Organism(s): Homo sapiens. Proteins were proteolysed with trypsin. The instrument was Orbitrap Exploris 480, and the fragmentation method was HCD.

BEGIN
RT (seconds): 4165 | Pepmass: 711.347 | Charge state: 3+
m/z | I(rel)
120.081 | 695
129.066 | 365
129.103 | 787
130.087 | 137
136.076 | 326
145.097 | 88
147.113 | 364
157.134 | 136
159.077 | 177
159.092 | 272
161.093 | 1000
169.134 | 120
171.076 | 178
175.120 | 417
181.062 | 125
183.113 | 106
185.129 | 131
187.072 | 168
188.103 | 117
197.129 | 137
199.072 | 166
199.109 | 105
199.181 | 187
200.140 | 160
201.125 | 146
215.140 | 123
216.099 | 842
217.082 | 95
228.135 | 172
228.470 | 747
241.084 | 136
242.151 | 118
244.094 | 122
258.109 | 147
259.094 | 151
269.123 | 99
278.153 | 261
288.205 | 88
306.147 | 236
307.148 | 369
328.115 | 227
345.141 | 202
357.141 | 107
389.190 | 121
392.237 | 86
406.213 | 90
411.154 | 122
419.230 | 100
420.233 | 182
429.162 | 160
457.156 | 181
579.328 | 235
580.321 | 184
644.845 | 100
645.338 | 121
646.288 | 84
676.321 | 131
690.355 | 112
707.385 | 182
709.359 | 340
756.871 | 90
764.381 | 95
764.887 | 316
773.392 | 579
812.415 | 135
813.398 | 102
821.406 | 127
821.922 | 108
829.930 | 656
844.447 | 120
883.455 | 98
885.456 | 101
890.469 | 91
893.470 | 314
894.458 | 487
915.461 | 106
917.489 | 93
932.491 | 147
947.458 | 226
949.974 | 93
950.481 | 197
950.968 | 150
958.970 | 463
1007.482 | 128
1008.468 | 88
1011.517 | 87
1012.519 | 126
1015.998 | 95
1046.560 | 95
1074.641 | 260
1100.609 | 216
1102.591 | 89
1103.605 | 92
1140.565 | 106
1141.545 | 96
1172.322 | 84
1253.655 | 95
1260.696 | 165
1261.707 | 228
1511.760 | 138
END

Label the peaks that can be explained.
y1 (147.113), y2 (278.153), y3 (406.213), y8 (1046.560), y9 2+ (580.321), y10 2+ (644.845), y11 2+ (709.359), y12 2+ (773.392), y13 2+ (829.930), y14 2+ (894.458), y15 2+ (958.970), y16 2+ (1015.998), b2 (216.099), b3 (345.141), y1-H2O (129.103), y1-NH3 (130.087), y3-NH3 (389.190), y5-NH3 (646.288), y12-H2O 2+ (764.381), y12-NH3 2+ (764.887), y13-NH3 2+ (821.406), y14-H2O 2+ (885.456), y15-H2O 2+ (949.974), y16-NH3 2+ (1007.482), b2-NH3 (199.072), b3-NH3 (328.115), b4-NH3 (457.156), a2 (188.103), y15-H2O 2+ isotope (950.481)

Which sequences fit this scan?
TNEELQEELRNLQEQMK
Certainty: 0.99

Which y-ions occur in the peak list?
y1, y2, y3, y8, y9, y10, y11, y12, y13, y14, y15 and y16.

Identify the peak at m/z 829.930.
The m/z 829.930 peak is y13 2+, meaning the last 13 residues (LQEELRNLQEQMK), charge 2+.

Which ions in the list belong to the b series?
b2 and b3.